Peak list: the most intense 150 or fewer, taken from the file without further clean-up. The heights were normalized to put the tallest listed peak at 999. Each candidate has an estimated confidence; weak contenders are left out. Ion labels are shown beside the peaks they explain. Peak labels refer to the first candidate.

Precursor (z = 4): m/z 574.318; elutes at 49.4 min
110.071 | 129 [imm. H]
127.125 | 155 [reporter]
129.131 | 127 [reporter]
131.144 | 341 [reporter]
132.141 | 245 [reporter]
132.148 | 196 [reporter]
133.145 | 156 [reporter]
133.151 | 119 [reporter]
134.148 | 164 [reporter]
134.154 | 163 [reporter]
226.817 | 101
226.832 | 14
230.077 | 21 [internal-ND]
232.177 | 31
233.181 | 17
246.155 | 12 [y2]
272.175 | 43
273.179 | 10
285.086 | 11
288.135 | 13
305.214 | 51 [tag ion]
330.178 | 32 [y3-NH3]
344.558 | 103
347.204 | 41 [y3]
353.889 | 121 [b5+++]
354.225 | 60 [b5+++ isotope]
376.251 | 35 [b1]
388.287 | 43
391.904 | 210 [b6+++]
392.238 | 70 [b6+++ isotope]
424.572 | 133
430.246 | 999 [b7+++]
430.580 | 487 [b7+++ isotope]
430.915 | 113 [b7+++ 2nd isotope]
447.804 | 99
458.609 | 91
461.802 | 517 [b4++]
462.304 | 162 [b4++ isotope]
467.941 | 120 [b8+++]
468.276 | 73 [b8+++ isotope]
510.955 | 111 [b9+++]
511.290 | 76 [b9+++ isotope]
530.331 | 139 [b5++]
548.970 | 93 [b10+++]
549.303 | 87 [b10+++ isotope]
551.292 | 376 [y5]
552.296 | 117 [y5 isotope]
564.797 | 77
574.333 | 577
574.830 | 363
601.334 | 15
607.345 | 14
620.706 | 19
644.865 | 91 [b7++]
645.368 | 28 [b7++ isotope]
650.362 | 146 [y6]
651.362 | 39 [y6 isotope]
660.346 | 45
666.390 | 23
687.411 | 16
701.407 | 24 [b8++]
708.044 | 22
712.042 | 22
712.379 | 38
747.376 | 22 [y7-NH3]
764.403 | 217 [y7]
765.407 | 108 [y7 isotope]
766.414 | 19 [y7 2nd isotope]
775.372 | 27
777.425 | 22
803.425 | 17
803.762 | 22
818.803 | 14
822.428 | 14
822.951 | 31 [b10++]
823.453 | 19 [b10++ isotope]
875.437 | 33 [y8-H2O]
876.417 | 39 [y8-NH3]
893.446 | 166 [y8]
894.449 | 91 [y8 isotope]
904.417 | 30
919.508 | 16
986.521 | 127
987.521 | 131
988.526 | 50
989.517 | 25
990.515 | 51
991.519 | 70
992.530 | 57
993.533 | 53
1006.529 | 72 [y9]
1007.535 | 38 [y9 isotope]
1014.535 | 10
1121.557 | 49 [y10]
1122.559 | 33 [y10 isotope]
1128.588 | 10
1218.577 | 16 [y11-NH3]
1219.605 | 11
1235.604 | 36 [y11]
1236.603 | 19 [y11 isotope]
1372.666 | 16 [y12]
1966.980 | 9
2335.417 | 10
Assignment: [+304.2071]-AGGK[+304.2071]HNDLENVGFTAR - very high, 99%
Mods: a TMTpro tag on the N-terminus and a TMTpro tag on K4
Molecular formula: C87[13C]14H162N26[15N]4O30
Share of listed intensity explained: 73%
Bonds covered: 11 of 15
From protein: Alanine--tRNA ligase (alaS, P61698)
Location: 69-84
Taxon: Bdellovibrio bacteriovorus
Neutral mass: 2293.243 Da

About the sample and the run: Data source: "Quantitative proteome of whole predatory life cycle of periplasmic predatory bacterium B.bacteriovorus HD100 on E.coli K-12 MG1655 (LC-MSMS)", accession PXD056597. The biological material was derived from Bdellovibrio bacteriovorus HD100. Conditions of this sample: strain: HD100 and K-12 MG1655; material: cell pellet; genotype: wild type; medium: Ca/HEPES buffer. The protease here was trypsin. Mass spectrometer: Orbitrap Fusion Lumos.